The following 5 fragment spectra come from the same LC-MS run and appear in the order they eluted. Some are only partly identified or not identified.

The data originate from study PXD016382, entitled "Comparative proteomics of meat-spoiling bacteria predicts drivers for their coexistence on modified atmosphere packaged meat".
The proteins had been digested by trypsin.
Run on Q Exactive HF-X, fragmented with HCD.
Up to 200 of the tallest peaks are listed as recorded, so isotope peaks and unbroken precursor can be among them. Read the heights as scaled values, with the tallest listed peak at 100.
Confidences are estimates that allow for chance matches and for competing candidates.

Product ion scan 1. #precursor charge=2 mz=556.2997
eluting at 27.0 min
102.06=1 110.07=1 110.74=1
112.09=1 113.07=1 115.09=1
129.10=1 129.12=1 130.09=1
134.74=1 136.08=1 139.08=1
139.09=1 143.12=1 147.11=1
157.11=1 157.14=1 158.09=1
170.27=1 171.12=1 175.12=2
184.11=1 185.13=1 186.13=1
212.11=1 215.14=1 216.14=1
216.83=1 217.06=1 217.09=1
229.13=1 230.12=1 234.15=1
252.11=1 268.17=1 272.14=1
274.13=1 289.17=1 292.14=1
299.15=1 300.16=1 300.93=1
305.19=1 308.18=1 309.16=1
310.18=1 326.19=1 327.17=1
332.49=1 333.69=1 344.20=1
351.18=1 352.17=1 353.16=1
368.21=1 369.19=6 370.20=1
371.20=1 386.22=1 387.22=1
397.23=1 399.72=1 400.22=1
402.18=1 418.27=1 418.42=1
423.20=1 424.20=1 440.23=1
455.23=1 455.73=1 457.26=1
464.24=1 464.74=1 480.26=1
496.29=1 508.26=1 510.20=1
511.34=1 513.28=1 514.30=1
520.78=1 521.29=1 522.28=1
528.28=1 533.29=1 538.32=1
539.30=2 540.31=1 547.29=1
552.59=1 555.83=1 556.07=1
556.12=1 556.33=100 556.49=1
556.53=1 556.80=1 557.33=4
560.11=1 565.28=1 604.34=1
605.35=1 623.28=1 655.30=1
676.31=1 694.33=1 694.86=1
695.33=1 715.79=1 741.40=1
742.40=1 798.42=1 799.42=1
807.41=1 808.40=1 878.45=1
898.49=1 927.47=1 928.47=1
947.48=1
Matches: {"ALEGHADLASK": "near certain, 99%"}
Calculated mass: 1110.5669 Da
Mass error: +16.1 ppm
Share of listed intensity explained: 4%
Bonds covered: 10 of 10
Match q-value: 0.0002
Peak identities: 147.11 (y1), 234.15 (y2), 305.19 (y3), 418.27 (y4), 533.29 (y5), 604.34 (y6), 741.40 (y7), 798.42 (y8), 399.72 (y8^2+), 927.47 (y9), 464.24 (y9^2+), 520.78 (y10^2+), 185.13 (b2), 508.26 (b5), 694.33 (b7), 807.41 (b8), 878.45 (b9), 129.10 (y1-H2O), 130.09 (y1-NH3), 216.14 (y2-H2O), 455.23 (y9-H2O^2+), 676.31 (b7-H2O), 947.48 (b10-H2O), 157.14 (a2), 547.29 (parent-H2O^2+), 102.06 (imm. E), 110.07 (imm. H), 400.22 (y8^2+ iso1), 455.73 (y9-H2O^2+ iso1), 464.74 (y9^2+ iso1), 695.33 (b7 iso1), 742.40 (y7 iso1), 799.42 (y8 iso1), 808.40 (b8 iso1), 928.47 (y9 iso1)

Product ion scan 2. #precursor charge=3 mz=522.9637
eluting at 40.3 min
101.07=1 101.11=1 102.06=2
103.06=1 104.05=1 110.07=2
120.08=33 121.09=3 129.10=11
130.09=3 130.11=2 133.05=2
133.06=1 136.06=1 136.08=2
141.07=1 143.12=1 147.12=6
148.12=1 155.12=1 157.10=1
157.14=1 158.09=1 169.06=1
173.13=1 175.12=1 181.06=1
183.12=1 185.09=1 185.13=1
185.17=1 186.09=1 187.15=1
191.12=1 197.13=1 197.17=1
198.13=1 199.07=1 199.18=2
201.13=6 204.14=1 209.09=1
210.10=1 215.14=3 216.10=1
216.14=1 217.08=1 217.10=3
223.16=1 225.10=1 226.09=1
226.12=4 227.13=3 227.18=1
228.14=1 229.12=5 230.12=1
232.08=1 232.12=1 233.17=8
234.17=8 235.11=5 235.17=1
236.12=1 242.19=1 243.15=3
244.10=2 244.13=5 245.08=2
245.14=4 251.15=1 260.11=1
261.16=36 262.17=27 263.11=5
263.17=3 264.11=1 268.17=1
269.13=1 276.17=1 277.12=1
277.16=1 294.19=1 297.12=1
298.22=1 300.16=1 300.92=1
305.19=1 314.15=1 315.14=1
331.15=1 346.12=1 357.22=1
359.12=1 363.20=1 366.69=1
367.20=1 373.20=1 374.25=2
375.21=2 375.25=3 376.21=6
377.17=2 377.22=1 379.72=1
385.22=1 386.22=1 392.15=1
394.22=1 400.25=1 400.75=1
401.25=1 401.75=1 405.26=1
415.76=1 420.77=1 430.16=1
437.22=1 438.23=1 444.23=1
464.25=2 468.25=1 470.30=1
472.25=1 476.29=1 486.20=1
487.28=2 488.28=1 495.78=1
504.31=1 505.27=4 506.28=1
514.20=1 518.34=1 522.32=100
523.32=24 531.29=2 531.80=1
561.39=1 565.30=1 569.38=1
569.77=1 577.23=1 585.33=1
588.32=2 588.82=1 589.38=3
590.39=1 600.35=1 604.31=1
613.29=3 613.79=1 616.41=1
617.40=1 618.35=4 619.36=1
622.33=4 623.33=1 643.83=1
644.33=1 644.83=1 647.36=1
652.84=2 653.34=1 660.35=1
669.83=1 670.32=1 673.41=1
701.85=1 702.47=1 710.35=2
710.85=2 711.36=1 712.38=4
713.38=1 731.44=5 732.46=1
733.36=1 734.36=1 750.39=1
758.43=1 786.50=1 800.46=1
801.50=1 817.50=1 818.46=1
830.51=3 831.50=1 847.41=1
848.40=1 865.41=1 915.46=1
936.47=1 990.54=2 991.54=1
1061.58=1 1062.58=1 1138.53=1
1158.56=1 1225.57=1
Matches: {"KYILAIDQGTTSTR": "toss-up, 45%", "KYILALDQGTTSTR": "toss-up, 45%"}
Peak identities, assuming the first: 175.12 (y1), 276.17 (y2), 363.20 (y3), 464.25 (y4), 565.30 (y5), 622.33 (y6), 750.39 (y7), 865.41 (y8), 405.26 (b3), 518.34 (b4), 589.38 (b5), 702.47 (b6), 817.50 (b7), 158.09 (y1-NH3), 604.31 (y6-H2O), 733.36 (y7-NH3), 366.69 (y7-H2O^2+), 847.41 (y8-H2O), 800.46 (b7-NH3), 400.25 (b7-H2O^2+), 101.11 (a1), 561.39 (a5), 101.07 (imm. Q), 136.08 (imm. Y), 590.39 (b5 iso1), 623.33 (y6 iso1), 734.36 (y7-NH3 iso1)
Probable second peptide in the scan: FDENAC(cam)VIIKDDK, 3+, precursor 522.93. Ions: 147.12 (y1), 263.11 (b2), 377.17 (y3), 392.15 (b3), 505.27 (y4), 618.35 (y5), 731.44 (y6), 830.51 (y7), 990.54 (y8), 1061.58 (y9)

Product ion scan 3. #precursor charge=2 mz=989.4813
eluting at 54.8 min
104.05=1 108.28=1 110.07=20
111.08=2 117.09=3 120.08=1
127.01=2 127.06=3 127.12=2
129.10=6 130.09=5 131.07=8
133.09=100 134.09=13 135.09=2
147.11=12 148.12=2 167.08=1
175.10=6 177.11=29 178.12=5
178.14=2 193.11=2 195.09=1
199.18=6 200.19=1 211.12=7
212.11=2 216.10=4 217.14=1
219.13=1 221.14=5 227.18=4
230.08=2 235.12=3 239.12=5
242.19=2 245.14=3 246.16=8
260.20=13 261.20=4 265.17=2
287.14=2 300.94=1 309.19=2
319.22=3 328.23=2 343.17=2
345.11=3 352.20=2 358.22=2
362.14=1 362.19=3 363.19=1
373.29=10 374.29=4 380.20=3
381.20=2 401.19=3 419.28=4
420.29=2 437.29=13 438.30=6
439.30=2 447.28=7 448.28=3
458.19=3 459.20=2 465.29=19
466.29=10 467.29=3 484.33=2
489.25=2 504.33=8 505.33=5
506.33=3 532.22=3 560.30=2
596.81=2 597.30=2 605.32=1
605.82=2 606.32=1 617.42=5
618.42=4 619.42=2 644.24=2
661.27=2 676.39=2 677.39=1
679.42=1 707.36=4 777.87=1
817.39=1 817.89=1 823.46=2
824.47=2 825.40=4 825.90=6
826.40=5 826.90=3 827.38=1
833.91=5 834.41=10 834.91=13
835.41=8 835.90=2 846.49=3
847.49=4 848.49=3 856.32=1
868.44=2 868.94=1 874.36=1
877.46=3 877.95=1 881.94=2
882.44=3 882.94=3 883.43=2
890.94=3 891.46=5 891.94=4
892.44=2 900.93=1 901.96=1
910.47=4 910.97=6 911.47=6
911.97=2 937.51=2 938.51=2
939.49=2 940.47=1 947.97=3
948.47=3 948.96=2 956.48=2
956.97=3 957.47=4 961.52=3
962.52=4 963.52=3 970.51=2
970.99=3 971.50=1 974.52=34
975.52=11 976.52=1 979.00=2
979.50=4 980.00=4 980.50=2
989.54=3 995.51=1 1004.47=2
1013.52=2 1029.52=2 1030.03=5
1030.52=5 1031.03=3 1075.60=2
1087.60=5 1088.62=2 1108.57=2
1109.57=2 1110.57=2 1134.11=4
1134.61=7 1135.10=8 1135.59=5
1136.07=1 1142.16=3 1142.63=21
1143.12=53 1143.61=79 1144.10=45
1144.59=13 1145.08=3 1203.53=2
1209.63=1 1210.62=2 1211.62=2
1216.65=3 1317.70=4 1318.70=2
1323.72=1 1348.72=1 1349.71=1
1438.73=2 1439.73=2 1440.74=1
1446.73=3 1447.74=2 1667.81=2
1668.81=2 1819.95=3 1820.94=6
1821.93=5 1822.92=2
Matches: {"TNANMETEIPGIFAAGDAR": "very likely, 90%"}
Calculated mass: 1976.9262 Da
Mass error: +11.0 ppm
Share of listed intensity explained: 11%
Bonds covered: 12 of 18
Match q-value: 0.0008
Protein: Thioredoxin reductase (trxB, A0A1D2LGG2)
Species: Brochothrix thermosphacta
Peak identities: 246.16 (y2), 489.25 (y5), 707.36 (y7), 877.46 (y9), 974.52 (y10), 1087.60 (y11), 1216.65 (y12), 1317.70 (y13), 1446.73 (y14), 881.94 (y17^2+), 216.10 (b2), 287.14 (b3), 401.19 (b4), 532.22 (b5), 661.27 (b6), 644.24 (b6-NH3), 104.05 (imm. M), 120.08 (imm. F), 882.44 (y17^2+ iso1), 882.94 (y17^2+ iso2), 883.43 (y17^2+ iso3), 975.52 (y10 iso1), 976.52 (y10 iso2), 1318.70 (y13 iso1), 1447.74 (y14 iso1)

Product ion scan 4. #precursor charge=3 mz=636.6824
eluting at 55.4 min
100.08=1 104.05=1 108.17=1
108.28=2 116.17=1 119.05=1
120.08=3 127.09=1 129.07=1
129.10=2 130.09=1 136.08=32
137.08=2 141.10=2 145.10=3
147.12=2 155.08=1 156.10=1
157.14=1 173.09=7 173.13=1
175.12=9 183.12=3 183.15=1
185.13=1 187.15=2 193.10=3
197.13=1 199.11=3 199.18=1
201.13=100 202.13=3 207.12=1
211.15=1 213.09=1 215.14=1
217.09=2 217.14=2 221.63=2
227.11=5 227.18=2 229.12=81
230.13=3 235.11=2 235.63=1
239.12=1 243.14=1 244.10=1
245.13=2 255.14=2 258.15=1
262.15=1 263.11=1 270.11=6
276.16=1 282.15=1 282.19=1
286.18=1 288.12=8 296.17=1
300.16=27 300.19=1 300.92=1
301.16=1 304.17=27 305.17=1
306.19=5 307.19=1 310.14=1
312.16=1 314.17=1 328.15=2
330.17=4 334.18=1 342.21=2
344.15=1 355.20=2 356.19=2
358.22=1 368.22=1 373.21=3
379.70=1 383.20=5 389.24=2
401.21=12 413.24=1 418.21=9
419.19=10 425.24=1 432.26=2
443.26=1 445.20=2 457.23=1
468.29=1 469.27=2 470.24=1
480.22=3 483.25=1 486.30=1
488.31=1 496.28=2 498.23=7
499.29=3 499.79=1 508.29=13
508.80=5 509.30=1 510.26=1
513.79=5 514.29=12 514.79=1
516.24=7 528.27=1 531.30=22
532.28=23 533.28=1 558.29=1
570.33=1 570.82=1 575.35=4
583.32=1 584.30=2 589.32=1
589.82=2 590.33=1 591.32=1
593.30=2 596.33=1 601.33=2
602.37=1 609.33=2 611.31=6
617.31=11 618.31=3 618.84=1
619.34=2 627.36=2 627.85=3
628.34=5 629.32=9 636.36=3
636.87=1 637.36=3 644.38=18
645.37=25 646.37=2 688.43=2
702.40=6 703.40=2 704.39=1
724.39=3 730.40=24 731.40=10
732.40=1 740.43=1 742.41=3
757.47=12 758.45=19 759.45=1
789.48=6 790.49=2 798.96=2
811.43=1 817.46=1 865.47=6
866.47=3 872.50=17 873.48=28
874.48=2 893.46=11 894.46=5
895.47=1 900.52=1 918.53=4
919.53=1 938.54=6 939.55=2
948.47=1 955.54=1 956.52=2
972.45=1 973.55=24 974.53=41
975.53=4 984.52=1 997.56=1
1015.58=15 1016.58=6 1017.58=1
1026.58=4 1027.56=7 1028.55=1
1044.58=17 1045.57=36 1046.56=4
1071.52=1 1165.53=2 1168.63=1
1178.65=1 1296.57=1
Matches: {"RESPFLYPETLSVLEK": "near certain, 99%"}
Calculated mass: 1907.0040 Da
Mass error: +11.2 ppm
Share of listed intensity explained: 19%
Bonds covered: 12 of 15
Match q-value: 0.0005
Peak identities: 147.12 (y1), 276.16 (y2), 389.24 (y3), 488.31 (y4), 575.35 (y5), 688.43 (y6), 789.48 (y7), 918.53 (y8), 1015.58 (y9), 508.29 (y9^2+), 1178.65 (y10), 589.82 (y10^2+), 235.63 (b4^2+), 617.31 (b5), 730.40 (b6), 893.46 (b7), 129.10 (y1-H2O), 130.09 (y1-NH3), 258.15 (y2-H2O), 900.52 (y8-H2O), 997.56 (y9-H2O), 499.29 (y9-H2O^2+), 589.32 (a5), 702.40 (a6), 865.47 (a7), 120.08 (imm. F), 136.08 (imm. Y), 137.08 (imm. Y iso1), 499.79 (y9-H2O^2+ iso1), 508.80 (y9^2+ iso1), 509.30 (y9^2+ iso2), 590.33 (y10^2+ iso1), 703.40 (a6 iso1), 731.40 (b6 iso1), 732.40 (b6 iso2), 790.49 (y7 iso1), 866.47 (a7 iso1), 894.46 (b7 iso1), 895.47 (b7 iso2), 919.53 (y8 iso1), 1016.58 (y9 iso1)
Probable second peptide in the scan: DLATDLIINER, 2+, precursor 636.85. Ions: 175.12 (y1), 229.12 (b2), 300.16 (b3), 304.17 (y2), 401.21 (b4), 418.21 (y3), 516.24 (b5), 531.30 (y4), 629.32 (b6), 644.38 (y5), 742.41 (b7), 757.47 (y6), 872.50 (y7), 973.55 (y8), 1044.58 (y9)

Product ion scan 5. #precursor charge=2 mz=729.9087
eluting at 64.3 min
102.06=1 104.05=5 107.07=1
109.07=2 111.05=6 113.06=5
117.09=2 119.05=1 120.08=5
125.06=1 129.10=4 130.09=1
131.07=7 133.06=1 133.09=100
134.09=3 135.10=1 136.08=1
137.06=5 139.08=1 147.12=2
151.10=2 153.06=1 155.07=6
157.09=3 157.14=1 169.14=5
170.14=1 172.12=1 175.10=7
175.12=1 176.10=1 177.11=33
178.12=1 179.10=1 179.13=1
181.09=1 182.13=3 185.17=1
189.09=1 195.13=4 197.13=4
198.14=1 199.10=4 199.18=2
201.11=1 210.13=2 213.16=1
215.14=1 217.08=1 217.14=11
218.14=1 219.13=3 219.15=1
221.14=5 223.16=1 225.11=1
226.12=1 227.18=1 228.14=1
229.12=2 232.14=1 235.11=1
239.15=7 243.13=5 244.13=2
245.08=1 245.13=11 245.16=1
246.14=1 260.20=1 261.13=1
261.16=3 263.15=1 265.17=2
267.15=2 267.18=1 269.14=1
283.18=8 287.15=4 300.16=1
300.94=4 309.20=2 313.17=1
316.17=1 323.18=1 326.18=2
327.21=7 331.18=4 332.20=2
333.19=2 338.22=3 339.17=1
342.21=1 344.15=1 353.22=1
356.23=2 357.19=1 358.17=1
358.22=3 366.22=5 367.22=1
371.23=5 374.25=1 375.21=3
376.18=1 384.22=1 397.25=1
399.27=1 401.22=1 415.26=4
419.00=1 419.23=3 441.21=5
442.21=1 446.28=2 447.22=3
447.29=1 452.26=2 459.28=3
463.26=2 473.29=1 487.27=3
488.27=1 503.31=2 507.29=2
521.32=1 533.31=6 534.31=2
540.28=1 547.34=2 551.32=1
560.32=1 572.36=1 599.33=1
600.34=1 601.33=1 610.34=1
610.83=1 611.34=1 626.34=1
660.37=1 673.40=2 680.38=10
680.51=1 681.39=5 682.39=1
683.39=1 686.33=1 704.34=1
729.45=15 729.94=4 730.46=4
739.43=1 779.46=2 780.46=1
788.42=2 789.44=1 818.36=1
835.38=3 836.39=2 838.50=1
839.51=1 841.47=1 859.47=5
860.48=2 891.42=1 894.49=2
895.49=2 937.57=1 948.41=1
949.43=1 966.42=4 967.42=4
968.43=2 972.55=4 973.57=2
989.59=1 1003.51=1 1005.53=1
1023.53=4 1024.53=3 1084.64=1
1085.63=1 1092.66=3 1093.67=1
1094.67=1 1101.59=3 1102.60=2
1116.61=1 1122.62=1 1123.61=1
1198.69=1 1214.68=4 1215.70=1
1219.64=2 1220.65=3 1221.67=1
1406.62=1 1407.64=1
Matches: {"MLLEIADLIDANK": "very likely, 90%"}
Calculated mass: 1457.7800 Da
Mass error: +15.7 ppm
Share of listed intensity explained: 13%
Bonds covered: 11 of 12
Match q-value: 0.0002
Protein: Putative aldehyde dehydrogenase AldA (BTBSAS_90104, A0A1D2JTI4)
Species: Brochothrix thermosphacta
Peak identities: 147.12 (y1), 261.16 (y2), 332.20 (y3), 447.22 (y4), 560.32 (y5), 673.40 (y6), 788.42 (y7), 859.47 (y8), 972.55 (y9), 1101.59 (y10), 1214.68 (y11), 245.13 (b2), 358.22 (b3), 487.27 (b4), 129.10 (y1-H2O), 130.09 (y1-NH3), 841.47 (y8-H2O), 599.33 (y11-NH3^2+), 217.14 (a2), 102.06 (imm. E), 104.05 (imm. M), 218.14 (a2 iso1), 246.14 (b2 iso1), 488.27 (b4 iso1)